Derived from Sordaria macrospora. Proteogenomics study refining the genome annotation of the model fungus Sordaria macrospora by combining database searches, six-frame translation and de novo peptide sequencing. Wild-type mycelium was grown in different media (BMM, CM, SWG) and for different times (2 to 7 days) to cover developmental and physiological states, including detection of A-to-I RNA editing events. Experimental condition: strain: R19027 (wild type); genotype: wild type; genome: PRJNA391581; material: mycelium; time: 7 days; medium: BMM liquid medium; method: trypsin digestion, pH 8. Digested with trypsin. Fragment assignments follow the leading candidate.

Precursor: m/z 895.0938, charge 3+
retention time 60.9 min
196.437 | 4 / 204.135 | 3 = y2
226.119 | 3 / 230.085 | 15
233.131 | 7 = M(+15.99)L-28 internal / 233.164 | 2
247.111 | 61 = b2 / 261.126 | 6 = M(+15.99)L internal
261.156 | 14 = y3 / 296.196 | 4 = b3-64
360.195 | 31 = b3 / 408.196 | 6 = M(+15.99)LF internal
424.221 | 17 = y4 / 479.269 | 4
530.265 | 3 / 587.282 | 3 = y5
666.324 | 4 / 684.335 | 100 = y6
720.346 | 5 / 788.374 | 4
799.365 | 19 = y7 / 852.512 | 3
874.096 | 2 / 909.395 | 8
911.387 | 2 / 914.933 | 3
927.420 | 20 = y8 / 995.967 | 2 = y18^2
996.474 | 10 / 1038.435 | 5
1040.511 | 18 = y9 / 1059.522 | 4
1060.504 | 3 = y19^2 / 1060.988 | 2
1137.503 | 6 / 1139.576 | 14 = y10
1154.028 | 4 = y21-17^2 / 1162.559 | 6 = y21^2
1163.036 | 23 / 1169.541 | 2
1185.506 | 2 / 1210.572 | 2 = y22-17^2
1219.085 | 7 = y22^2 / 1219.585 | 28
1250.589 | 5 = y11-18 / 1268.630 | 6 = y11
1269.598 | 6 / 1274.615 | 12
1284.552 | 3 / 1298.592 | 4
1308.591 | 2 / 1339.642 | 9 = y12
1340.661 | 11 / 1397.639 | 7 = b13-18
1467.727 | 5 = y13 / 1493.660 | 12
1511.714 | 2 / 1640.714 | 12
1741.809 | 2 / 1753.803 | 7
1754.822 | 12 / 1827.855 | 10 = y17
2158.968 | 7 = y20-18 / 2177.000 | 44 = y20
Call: VM(+15.99)LFGEYSGTDKAEVIQDPYYGGK
Estimated confidence: 0.99
Modified residues: oxidation on M2
Precursor mass error: +2.7 ppm
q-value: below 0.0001
Protein's organism: Sordaria macrospora
Precursor neutral mass: 2682.260 Da
Stretches of unproven order: V1-M2, S8-D11, G23-K24